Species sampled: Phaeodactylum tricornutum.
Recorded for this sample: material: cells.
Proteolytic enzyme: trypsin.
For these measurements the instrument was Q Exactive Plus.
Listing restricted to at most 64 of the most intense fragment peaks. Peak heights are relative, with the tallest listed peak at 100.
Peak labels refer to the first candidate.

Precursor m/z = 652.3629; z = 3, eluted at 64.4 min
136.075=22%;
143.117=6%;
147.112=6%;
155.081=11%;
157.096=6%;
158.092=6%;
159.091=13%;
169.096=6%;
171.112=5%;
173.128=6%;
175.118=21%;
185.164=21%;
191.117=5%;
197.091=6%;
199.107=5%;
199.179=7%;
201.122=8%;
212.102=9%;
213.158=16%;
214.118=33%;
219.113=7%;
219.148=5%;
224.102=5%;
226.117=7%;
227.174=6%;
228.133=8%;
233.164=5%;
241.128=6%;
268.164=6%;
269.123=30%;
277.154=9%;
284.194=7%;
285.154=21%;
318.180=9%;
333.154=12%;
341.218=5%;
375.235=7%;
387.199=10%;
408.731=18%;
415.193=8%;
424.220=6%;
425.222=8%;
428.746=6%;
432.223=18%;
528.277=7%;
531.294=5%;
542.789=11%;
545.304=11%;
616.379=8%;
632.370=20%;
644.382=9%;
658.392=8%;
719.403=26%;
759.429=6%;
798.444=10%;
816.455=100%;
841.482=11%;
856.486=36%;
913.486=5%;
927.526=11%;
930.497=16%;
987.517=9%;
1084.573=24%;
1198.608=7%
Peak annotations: [(175.12, "y_1 +R"), (375.24, "y_3 +LS"), (632.37, "y_6 +GTV"), (719.40, "y_7 +S"), (816.46, "y_8 +P"), (408.73, "y_8 2+"), (930.50, "y_9 +N"), (987.52, "y_10 +G"), (1084.57, "y_11 +P"), (542.79, "y_11 2+"), (1198.61, "y_12 +N"), (214.12, "b_2 +VN"), (285.15, "b_3 +A"), (432.22, "b_4 +F"), (531.29, "b_5 +V"), (158.09, "y_1-NH3"), (798.44, "y_8-H2O"), (197.09, "b_2-NH3"), (415.19, "b_4-NH3"), (155.08, "int PG"), (173.13, "int TV-CO"), (185.16, "int VL-CO"), (191.12, "int AF-CO"), (199.18, "int LI-CO"), (201.12, "int TV"), (212.10, "int NP"), (213.16, "int VL"), (219.11, "int AF"), (227.17, "int LI"), (228.13, "int IN"), (269.12, "int NPG"), (318.18, "int AFV"), (333.15, "int NAF"), (341.22, "int LIN")]
Interpretation: VNAFVLINPGNPSGTVLSR
Certainty: secure, 99%
Modifications: none
Calculated monoisotopic mass: 1954.0636 Da
Share of listed intensity explained: 67%
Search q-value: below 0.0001
Protein match: Aminotransferase class I/classII large domain-containing protein (PHATRDRAFT_34010, B7FUH0)
Protein positions: 213-231
Taxon: Phaeodactylum tricornutum
Precursor neutral mass: 1954.067 Da
Residues whose order the peaks leave open: V1-N2, G14-V16, L17-S18